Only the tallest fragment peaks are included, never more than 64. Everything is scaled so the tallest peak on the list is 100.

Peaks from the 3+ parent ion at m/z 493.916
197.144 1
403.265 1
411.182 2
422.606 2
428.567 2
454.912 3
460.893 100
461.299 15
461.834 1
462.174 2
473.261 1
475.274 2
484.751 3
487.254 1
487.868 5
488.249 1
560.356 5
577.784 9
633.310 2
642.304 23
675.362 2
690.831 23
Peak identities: 460.893 [y12+++] | 484.751 [y8++] | 577.784 [y10++] | 642.304 [y11++] | 690.831 [y12++]
First choice: VPEGERHDSAVQR [high, 90%]
Formula: C60H98N22O22
Monoisotopic mass: 1478.7226 Da
Bonds covered: 4 of 12

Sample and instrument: Digestion was done with trypsin.